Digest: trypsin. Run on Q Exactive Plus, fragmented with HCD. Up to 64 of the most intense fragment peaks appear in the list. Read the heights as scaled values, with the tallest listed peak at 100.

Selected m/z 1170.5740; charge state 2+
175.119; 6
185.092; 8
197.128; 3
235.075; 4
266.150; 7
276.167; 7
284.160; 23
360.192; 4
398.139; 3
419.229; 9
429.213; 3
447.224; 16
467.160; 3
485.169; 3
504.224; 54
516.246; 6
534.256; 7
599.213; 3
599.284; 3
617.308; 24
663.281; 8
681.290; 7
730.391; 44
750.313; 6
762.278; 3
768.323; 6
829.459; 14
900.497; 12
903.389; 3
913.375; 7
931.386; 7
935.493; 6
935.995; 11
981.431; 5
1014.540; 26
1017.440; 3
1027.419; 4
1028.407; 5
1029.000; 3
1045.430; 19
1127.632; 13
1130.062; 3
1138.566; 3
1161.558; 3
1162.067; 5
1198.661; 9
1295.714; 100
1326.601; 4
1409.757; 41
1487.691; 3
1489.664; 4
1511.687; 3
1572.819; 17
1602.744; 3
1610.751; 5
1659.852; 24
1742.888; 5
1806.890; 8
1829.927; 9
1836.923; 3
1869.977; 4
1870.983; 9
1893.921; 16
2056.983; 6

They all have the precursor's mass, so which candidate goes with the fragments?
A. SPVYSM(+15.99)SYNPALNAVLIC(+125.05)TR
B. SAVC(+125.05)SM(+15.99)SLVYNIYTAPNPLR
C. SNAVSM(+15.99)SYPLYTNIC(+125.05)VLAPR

The answer is A, SPVYSM(+15.99)SYNPALNAVLIC(+125.05)TR. b and y ions that find a matching peak: 30 for A, 1 for B and 1 for C.

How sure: 0.99
Fragment assignments: 175.119: y1, 185.092: b2, 197.128: internal PV, 235.075: internal SM(+15.99), 266.150: b3-H2O, 276.167: y2, 284.160: b3, 360.192: internal PVY, 398.139: internal YSM(+15.99), 419.229: a4, 429.213: b4-H2O, 447.224: b4, 485.169: internal YSM(+15.99)S, 504.224: y3, 516.246: b5-H2O, 534.256: b5, 617.308: y4, 663.281: b6-H2O, 681.290: b6, 730.391: y5, 750.313: b7-H2O, 768.323: b7, 829.459: y6, 900.497: y7, 903.389: a8, 913.375: b8-H2O, 931.386: b8, 981.431: b9-CH4SO, 1014.540: y8, 1017.440: a9, 1027.419: b9-H2O, 1028.407: b9-NH3, 1029.000: y17++, 1045.430: b9, 1127.632: y9, 1138.566: p-CH4SO++, 1161.558: p-H2O++, 1162.067: p-NH3++, 1198.661: y10, 1295.714: y11, 1326.601: b12, 1409.757: y12, 1511.687: b14, 1572.819: y13, 1610.751: b15, 1659.852: y14, 1742.888: y15-CH4SO, 1806.890: y15, 1829.927: y16-CH4SO, 1836.923: b17, 1893.921: y16, 2056.983: y17